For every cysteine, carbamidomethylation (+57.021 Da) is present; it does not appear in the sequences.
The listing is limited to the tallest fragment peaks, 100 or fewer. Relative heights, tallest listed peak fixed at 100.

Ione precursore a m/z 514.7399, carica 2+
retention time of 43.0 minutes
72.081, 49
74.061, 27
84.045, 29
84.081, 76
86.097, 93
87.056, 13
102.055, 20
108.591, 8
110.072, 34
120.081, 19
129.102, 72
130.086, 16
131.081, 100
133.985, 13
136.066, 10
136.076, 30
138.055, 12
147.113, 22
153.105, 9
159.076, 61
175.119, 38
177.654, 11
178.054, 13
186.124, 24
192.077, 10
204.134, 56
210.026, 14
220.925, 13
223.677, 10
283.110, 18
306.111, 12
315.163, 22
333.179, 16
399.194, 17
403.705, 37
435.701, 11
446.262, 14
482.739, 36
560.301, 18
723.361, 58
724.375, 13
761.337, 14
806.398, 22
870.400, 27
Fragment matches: {"y1": 147.11, "y2": 204.13, "y3": 333.18, "y4": 446.26, "y5": 560.30, "y6": 723.36, "y7": 870.40, "y7²⁺": 435.70, "b2": 159.08, "b3": 306.11, "y1-H2O": 129.10, "y1-NH3": 130.09, "y2-H2O": 186.12, "y3-H2O": 315.16, "y7-CH4SO": 806.40, "y7-CH4SO²⁺": 403.71, "a2": 131.08, "p-CH4SO²⁺": 482.74, "immonium E-H2O": 84.05, "immonium K-NH3": 84.08, "immonium L/I": 86.10, "immonium N": 87.06, "immonium E": 102.06, "immonium Y": 136.08}
Rank 1: SAM(ox)YNLEGK
Chance of being right: 99%
PTMs: oxidation on M3
Explained intensity: 71%
Backbone bonds with an ion: 7 of 8
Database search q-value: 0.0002
Order not fixed by the main ion series: S1-A2

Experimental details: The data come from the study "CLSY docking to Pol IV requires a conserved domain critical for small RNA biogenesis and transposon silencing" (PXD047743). The analysed material came from Arabidopsis thaliana. Sample details: material: flowers, immunoprecipitated. Proteolysis: trypsin. Mass spectrometer: Q Exactive.